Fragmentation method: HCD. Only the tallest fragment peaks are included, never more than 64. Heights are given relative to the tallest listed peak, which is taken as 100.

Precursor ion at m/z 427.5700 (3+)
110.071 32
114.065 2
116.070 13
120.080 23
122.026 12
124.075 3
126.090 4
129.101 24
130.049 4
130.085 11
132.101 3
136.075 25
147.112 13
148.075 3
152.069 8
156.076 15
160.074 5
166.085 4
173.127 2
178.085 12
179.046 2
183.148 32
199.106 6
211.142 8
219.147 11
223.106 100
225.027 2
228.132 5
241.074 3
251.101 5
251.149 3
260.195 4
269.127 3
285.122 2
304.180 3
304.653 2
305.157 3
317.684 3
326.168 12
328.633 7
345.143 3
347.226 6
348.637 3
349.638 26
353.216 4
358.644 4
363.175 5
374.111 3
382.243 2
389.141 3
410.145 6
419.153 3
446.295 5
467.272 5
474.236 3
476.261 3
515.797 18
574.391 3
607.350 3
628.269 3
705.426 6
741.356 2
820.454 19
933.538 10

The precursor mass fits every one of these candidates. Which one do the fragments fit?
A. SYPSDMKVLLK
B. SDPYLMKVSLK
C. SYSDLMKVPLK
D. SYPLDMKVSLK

D

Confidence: very strong, 99%
Fragment matches: 129.101 is y1-H2O | 130.085 is y1-NH3 | 136.075 is imm. Y | 147.112 is y1 | 223.106 is a2 | 251.101 is b2 | 260.195 is y2 | 326.168 is internal PLD | 347.226 is y3 | 353.216 is y6++ | 446.295 is y4 | 467.272 is y8++ | 474.236 is internal DMKV | 515.797 is y9++ | 574.391 is y5 | 705.426 is y6 | 820.454 is y7 | 933.538 is y8